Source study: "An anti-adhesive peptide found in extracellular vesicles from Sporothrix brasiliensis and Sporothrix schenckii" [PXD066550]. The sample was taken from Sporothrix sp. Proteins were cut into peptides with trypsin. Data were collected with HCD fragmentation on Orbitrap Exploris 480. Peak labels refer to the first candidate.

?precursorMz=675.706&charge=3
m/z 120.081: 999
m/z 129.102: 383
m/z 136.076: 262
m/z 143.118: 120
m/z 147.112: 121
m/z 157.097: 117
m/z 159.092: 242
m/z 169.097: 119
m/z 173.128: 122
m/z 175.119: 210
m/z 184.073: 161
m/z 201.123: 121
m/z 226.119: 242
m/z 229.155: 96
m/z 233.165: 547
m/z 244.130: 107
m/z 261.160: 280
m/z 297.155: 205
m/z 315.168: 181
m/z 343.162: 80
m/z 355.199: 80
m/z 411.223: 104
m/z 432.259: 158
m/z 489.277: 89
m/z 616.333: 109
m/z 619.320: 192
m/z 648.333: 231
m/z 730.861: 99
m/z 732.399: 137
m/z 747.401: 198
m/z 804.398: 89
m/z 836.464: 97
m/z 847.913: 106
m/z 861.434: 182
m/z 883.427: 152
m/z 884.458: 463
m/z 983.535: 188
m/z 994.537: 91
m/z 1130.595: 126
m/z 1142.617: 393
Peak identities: 175.119 -> y1 +R; 619.320 -> y5; 732.399 -> y6 +I; 861.434 -> y7 +E; 1142.617 -> y10 +PAL; 157.097 -> b1 +(carb)-I; 244.130 -> b2 +S; 315.168 -> b3 +A; 226.119 -> b2-H2O; 297.155 -> b3-H2O; 129.102 -> a1; 343.162 -> int. VQD; 411.223 -> int. PALE
Peptide: (carb)-ISAVQDIIPALEISTQQR 40%; alternatively something unlisted 60%
Precursor neutral mass: 2024.096 Da